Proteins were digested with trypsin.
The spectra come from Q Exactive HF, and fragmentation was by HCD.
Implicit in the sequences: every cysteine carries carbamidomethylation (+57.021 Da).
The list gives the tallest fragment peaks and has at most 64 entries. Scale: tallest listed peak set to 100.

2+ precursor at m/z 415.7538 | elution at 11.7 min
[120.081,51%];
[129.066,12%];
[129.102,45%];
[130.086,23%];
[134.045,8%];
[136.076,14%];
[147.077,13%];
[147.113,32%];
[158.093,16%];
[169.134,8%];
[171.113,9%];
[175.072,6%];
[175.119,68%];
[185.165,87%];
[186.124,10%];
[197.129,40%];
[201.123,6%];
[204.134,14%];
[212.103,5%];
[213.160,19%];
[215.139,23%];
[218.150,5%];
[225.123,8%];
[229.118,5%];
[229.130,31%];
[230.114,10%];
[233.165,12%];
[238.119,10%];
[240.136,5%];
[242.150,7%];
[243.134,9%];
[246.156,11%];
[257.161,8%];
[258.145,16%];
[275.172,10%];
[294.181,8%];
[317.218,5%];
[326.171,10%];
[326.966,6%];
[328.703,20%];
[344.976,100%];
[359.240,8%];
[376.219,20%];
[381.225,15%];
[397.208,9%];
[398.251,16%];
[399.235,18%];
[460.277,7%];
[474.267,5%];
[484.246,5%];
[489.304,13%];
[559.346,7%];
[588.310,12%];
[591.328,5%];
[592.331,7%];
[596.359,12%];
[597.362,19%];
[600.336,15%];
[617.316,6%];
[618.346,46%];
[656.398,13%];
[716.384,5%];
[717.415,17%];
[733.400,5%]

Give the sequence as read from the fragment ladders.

At charge 2+, a precursor m/z of 415.7538 gives a neutral mass of 829.493 Da.

y series, read from the C-terminus, starting from water plus a proton (19.018):
y1 147.113: +128.095 = K
y2 275.172: +128.059 = Q
y3 376.219: +101.047 = T
y4 489.304: +113.085 = L/I
y5 618.346: +129.042 = E
y6 717.415: +99.069 = V
MH+ exceeds the last y ion by 113.09, corresponding to L/I

Matched peptide: LVELTQK. Calculated mass: 829.491 Da. The ladders do not distinguish L from I.

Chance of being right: 99%
Peak identities: y1-H2O+ = 129.10, y1-NH3+ = 130.09, y1+ = 147.11, a2+ = 185.17, b2+ = 213.16, y2-H2O+ = 257.16, y2-NH3+ = 258.15, y2+ = 275.17, y3+ = 376.22, y4+ = 489.30, y5-H2O+ = 600.34, y5+ = 618.35, y6+ = 717.42